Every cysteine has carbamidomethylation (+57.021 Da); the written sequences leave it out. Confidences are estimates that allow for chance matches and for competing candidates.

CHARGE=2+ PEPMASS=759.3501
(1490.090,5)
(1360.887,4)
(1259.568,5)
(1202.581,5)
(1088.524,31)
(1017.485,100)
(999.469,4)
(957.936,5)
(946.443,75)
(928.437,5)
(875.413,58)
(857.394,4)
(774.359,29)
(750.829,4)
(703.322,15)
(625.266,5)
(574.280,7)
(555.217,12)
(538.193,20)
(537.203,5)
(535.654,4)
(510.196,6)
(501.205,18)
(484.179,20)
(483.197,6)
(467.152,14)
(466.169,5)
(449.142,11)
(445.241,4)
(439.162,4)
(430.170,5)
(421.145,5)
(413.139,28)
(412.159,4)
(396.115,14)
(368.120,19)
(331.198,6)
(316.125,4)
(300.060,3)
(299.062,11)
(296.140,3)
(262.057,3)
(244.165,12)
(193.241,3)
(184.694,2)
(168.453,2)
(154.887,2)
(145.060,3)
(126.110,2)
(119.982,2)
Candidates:
#1 SGNGNAAATAEENSPK, probability 0.90
Mods: none
Theoretical neutral mass: 1516.6754 Da
Precursor error: +6.8 ppm
Bonds covered: 13 of 15
From protein: Porphobilinogen deaminase (HMBS, P08397)
Species: Homo sapiens
Residues whose order the peaks leave open: S1-G2, P15-K16
Explained peaks:
244.165 y2
331.198 y3
445.241 y4
574.280 y5
703.322 y6
774.359 y7
875.413 y8
946.443 y9
1017.485 y10
1088.524 y11
1202.581 y12
1259.568 y13
145.060 b2
316.125 b4
430.170 b5
501.205 b6
857.394 y8-H2O
928.437 y9-H2O
999.469 y10-H2O
412.159 b5-H2O
413.139 b5-NH3
483.197 b6-H2O
484.179 b6-NH3
555.217 b7-NH3
625.266 b8-H2O
750.829 prec-NH3++

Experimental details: Sample from Homo sapiens. The proteins had been digested by trypsin. Tandem mass spectra were obtained by HCD.